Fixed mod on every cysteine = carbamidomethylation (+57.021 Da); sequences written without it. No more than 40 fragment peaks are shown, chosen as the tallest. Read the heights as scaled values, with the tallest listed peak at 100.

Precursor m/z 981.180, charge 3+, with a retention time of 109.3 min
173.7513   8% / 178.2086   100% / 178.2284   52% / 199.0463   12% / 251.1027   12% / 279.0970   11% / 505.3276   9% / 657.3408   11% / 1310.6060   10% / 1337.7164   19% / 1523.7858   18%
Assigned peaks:
| m/z | ion |
|---|---|
| 1337.72 | y(10) |
| 1523.79 | y(11) |
| 279.10 | b(2) |
| 251.10 | a(2) |
Peptide call: DYIASLPFQVANVWPTK[GG]YGLLFER
Certainty: 60%
Other candidates: other (prob. 40%)
Neutral mass: 2940.518 Da

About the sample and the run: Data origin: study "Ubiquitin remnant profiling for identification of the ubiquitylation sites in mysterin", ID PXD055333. The analysed material came from Homo sapiens. HEK293T lysates trypsin-digested; K-ε-GG ubiquitin remnant peptides enriched (PTMScan kit); EASY-nLC 1200 C18 120-min gradient; Orbitrap Fusion Lumos DDA, HCD 30%. Conditions of this sample: strain: HEK293T; material: cells; genotype: mysterin wild type overexpression; extract: K-ε-GG ubiquitin remnant peptide enrichment. The peptides come from proteins digested with trypsin. MS/MS on Orbitrap Fusion Lumos, fragmentation by HCD.